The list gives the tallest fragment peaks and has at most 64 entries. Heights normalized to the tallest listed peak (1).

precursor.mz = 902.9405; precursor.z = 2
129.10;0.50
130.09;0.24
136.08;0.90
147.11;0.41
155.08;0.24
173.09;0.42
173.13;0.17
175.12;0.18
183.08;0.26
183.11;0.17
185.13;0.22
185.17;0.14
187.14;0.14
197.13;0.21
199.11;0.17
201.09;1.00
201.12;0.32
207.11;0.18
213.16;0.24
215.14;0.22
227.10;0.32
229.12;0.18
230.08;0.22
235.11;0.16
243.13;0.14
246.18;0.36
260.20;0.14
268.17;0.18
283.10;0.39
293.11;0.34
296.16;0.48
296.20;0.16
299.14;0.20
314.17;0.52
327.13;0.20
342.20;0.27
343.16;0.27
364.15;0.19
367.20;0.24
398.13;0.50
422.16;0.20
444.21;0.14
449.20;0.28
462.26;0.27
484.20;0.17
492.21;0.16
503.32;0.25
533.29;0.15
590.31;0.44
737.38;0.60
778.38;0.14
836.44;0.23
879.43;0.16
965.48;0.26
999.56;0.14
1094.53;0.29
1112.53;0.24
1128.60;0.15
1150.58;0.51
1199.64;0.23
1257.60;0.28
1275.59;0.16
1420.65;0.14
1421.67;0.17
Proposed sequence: EALAYYEEVFGATDVK
P(correct): 0.45
Competing matches: EAIAYYEEVFGATDVK, probability 0.45
Measured neutral mass: 1803.866 Da
Fragment annotation for the first candidate:
147.11: y(1)
246.18: y(2)
462.26: y(4)
533.29: y(5)
590.31: y(6)
737.38: y(7)
836.44: y(8)
1094.53: y(10)
1257.60: y(11)
1420.65: y(12)
201.09: b(2)
314.17: b(3)
129.10: y(1)-H2O
130.09: y(1)-NH3
183.08: b(2)-H2O
296.16: b(3)-H2O
367.20: b(4)-H2O
173.09: a(2)
185.13: int AL
201.12: int EV-CO
207.11: int AY-CO
229.12: int EV
235.11: int AY
293.11: int YE
299.14: int YY-CO
327.13: int YY
422.16: int YEE
136.08: imm Y
1421.67: y(12) iso1

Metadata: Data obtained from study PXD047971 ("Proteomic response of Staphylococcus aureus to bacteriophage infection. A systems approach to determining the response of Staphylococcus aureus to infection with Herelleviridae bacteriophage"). This sample is of Staphylococcus aureus origin. Sample details: strain: SA191REV (sequence type 239); material: cells; medium: LB. The proteins had been digested by trypsin. Spectrometer: Q Exactive HF.